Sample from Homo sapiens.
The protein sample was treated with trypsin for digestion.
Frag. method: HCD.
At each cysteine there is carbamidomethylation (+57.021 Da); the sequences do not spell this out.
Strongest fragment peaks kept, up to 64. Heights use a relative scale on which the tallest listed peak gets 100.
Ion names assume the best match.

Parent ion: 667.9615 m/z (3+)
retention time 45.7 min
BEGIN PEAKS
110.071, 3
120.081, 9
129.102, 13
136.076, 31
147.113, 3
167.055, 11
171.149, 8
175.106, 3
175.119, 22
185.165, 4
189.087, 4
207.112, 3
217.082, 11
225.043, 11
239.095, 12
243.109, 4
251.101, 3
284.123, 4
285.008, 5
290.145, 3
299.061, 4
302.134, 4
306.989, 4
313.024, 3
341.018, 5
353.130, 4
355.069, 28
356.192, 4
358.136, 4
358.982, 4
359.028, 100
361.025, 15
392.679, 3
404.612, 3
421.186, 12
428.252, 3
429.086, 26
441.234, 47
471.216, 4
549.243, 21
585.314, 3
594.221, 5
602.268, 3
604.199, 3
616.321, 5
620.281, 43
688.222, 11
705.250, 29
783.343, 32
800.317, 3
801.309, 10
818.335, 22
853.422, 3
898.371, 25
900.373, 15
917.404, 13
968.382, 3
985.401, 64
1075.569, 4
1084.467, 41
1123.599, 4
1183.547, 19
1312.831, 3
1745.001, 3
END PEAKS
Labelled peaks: 175.119 = y1; 290.145 = y2; 421.186 = y3; 549.243 = y4; 620.281 = y5; 783.343 = y6; 898.371 = y7; 985.401 = y8; 1084.467 = y9; 1183.547 = y10; 217.082 = b2; 705.250 = b6; 818.335 = b7; 917.404 = b8; 602.268 = y5-H2O; 302.134 = y5-NH3²⁺; 968.382 = y8-NH3; 688.222 = b6-NH3; 800.317 = b7-H2O; 801.309 = b7-NH3; 900.373 = b8-NH3; 189.087 = a2; 243.109 = int NQ; 356.192 = int NQI; 358.136 = int DNQ; 471.216 = int DNQI; 136.076 = imm(Y)
Best match: TDMDNQIVVSDYAQMDR via the M+1 peak [0.90]
Chemical formula: C81H129N23O32S2
Monoisotopic mass: 1999.8615 Da
Explained intensity: 55%
Bond coverage: 12 of 16
Protein: T-complex protein 1 subunit delta (CCT4, P50991)
Position in protein: 258-274
Taxon: Homo sapiens
Observed mass: 2000.863 Da (M+1 peak)